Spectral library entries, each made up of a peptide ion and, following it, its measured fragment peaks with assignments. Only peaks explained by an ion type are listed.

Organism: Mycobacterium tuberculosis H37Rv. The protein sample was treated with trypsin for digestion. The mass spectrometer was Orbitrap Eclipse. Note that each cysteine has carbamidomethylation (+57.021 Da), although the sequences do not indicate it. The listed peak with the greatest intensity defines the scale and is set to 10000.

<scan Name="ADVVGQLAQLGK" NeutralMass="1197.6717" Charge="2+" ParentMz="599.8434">
<mz>129.102 147.113 204.134 313.187 317.218 424.219 427.268 428.252 445.278 516.315 629.398 740.432 757.457</mz>
<rel>1400 1160 4255 3114 4704 1209 2041 2201 3946 9673 10000 5511 8727</rel>
<label>"y1-H2O" "y1" "y2" "QLA internal" "y3" "b5-H2O" "y4-H2O" "y4-NH3" "y4" "y5" "y6" "y7-NH3" "y7"</label>
</scan>
Certainty: very likely
Also possible: ADVGVQLAQLGK (long shot)

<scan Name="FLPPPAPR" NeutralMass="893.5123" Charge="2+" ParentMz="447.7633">
<mz>120.081 175.119 233.165 261.161 269.161 317.688 440.263 537.316 617.338 634.368</mz>
<rel>9554 2737 2853 789 10000 4526 6213 5312 906 7223</rel>
<label>"imm F" "y1" "a2" "b2" "y5++" "y6++" "y4" "y5" "y6-NH3" "y6"</label>
</scan>
Certainty: very likely